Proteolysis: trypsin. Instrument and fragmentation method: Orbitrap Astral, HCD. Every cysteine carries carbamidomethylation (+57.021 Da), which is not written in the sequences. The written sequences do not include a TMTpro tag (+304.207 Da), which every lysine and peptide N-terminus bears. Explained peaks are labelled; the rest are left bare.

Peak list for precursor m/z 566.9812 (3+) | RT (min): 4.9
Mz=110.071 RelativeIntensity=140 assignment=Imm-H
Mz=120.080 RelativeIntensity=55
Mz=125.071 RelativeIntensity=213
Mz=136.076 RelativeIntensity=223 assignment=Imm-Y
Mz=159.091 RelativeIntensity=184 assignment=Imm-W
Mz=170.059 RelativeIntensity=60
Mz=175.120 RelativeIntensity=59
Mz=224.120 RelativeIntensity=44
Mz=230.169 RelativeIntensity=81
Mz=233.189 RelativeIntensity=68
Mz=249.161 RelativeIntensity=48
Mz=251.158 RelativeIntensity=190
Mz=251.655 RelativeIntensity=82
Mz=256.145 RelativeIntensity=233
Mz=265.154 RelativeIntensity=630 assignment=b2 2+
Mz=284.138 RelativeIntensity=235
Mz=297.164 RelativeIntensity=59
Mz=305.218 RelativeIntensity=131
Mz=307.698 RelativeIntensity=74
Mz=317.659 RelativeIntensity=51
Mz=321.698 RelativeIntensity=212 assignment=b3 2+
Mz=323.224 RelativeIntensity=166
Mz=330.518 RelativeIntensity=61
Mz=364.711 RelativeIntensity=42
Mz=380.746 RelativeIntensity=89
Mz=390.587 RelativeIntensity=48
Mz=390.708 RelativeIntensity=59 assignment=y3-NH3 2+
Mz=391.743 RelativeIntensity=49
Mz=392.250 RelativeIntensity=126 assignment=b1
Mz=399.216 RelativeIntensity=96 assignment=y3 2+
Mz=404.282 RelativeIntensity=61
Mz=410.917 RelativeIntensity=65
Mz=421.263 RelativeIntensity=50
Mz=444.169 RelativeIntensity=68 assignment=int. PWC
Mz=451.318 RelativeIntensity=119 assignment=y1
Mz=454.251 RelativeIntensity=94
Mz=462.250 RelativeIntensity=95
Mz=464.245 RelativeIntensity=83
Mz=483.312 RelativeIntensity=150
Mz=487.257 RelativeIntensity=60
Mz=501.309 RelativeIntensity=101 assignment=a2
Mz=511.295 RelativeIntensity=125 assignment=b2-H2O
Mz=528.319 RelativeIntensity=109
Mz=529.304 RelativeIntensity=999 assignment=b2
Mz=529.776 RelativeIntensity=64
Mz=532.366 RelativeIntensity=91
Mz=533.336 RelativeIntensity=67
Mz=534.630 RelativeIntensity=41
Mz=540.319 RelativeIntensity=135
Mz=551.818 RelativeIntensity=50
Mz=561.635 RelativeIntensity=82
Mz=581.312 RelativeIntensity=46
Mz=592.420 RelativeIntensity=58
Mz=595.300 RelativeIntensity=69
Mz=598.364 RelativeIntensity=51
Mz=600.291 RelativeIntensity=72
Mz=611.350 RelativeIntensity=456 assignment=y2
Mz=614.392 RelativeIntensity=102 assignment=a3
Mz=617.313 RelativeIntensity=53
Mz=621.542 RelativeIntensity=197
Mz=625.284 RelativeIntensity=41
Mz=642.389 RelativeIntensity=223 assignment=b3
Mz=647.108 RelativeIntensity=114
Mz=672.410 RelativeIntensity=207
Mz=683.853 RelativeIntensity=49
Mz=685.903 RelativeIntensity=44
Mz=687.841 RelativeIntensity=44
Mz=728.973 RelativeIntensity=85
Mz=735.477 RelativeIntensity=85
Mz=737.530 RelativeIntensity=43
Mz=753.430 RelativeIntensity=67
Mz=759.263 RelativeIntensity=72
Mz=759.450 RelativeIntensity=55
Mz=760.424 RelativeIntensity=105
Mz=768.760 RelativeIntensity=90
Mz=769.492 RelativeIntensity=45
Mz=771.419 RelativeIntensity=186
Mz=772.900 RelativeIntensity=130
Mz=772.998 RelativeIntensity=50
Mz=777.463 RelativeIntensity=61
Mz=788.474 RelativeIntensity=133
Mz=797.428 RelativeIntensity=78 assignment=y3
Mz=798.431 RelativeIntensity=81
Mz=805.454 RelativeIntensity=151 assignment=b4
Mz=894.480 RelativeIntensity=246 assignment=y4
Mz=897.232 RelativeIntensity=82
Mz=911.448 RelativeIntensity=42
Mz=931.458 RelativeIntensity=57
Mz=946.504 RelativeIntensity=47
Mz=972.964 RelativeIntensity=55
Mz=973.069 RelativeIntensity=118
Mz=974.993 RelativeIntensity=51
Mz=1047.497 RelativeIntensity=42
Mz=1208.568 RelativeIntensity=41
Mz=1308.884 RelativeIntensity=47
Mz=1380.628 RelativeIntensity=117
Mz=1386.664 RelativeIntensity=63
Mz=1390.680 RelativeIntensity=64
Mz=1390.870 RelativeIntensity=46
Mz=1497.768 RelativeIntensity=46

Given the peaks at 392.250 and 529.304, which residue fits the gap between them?
A gap of 137.054 fits histidine (H), residue mass 137.059.

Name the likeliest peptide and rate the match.
1. SHIYPWCK, 99%

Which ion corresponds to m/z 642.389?
That's b3 at m/z 642.389, in other words the first 3 residues (SHI), charge 1+.

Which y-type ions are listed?
y1, y2, y3 and y4.

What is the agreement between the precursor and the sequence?
By calculation the m/z is 566.9809, which means an error of +0.5 ppm.